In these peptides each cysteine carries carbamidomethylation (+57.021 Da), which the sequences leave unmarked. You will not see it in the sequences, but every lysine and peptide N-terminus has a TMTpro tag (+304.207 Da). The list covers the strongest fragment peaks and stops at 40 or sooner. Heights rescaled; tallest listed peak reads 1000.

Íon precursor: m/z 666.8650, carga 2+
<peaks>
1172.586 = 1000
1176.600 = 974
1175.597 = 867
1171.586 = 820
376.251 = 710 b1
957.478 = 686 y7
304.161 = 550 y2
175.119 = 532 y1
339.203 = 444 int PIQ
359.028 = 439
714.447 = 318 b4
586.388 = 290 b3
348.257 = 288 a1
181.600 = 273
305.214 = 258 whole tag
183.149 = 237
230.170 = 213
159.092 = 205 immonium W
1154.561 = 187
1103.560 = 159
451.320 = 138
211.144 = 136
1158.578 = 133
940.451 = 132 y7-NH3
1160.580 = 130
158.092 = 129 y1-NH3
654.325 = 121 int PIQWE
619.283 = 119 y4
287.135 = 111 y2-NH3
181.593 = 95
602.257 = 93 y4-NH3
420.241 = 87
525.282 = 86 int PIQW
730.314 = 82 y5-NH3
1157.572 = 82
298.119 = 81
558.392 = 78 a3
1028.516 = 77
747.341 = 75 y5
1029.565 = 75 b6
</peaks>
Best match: APIQWEER
ID confidence: 99%
Modifications: only the fixed ones | Chemical formula: C54[13C]7H94N14[15N]2O17 | Mass error: -0.3 ppm | Matched intensity: 47% | Bond coverage: 5 of 7 | Protein match: Isocitrate dehydrogenase [NAD] subunit alpha, mitochondrial (Idh3a, Q9D6R2) | Residues: 59-66 | Organism: Mus musculus | Residues the ladder does not order: P2-I3, W5-E6

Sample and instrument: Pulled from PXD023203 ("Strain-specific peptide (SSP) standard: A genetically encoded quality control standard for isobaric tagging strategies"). Source organism: Mus musculus. The sample: material: liver; mixed channels: liver from 8 mouse strains (129S1/SvImJ, A/J, C57BL/6J, CAST/EiJ, NOD/ShiLtJ, NZO/HlLtJ, PWK/PhJ, WSB/EiJ). The sample was digested using trypsin. Note that the data were acquired on Orbitrap Eclipse with HCD fragmentation.